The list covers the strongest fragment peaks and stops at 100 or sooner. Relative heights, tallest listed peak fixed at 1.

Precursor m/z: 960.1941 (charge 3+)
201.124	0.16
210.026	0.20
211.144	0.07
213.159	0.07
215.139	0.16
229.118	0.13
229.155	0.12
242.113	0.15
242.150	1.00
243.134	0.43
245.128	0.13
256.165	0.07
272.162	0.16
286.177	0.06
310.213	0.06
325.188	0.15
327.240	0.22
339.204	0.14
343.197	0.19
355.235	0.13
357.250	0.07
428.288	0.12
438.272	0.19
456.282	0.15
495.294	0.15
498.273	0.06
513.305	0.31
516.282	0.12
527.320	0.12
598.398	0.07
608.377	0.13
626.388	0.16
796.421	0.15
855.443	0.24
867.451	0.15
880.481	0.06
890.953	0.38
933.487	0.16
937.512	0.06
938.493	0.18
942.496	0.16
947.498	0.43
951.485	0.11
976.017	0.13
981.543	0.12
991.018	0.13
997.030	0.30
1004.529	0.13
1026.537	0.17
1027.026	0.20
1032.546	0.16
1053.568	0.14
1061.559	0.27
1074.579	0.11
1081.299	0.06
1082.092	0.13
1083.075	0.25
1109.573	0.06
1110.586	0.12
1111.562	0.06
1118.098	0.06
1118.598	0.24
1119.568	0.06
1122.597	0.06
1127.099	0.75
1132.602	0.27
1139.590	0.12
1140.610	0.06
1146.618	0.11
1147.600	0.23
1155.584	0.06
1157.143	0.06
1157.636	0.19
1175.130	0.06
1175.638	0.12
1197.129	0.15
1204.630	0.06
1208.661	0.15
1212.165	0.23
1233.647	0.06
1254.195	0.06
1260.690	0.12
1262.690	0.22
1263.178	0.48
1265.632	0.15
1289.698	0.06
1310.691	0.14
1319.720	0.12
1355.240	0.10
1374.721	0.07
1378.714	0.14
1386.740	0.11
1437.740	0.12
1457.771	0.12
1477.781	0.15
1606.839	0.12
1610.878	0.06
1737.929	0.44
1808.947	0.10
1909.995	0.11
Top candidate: VAALTGLPFVTAPNKFEALAAHDALVEL [0.90]
PTMs: none
Theoretical neutral mass: 2877.5640 Da
Precursor error: -1.2 ppm
Intensity explained: 41%
Bonds covered: 11 of 27
Protein match: Fumarate hydratase, mitochondrial (FH, P07954)
Residues: 297-324
Organism: Homo sapiens
Order taken from the database: V1-A3, P8-V10, P13-L19, H22-L28
Assignments: 242.150 is b3+, 243.134 is y2-H2O+, 256.165 is AAL internal, 272.162 is LTG internal, 286.177 is ALT internal, 327.240 is a4+, 343.197 is ALTG internal, 355.235 is b4+, 428.288 is a5+, 438.272 is b5-H2O+, 456.282 is b5+, 495.294 is b6-H2O+, 513.305 is b6+, 516.282 is PFVTA internal, 608.377 is b7-H2O+, 626.388 is b7+, 796.421 is y7+, 867.451 is y8+, 938.493 is y9+, 1118.098 is y21-H2O++, 1118.598 is y21-NH3++, 1127.099 is y21++, 1175.130 is y22-NH3++, 1175.638 is y22-NH3++ M+1, 1212.165 is y23++, 1233.647 is y12-H2O+, 1262.690 is y24++, 1310.691 is y25-NH3++, 1610.878 is b16-NH3+, 1737.929 is y16+, 1808.947 is y17+, 1909.995 is y18+

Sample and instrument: The material is from Homo sapiens. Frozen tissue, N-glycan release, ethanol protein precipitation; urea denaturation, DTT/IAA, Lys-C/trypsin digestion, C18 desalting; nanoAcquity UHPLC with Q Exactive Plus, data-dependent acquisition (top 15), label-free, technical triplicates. Conditions of this sample: material: lung tissue; clinical group: adjacent non-malignant lung tissue; method: nanoLC-MS/MS, Q Exactive Plus, data-dependent, label-free. Fragmented using HCD.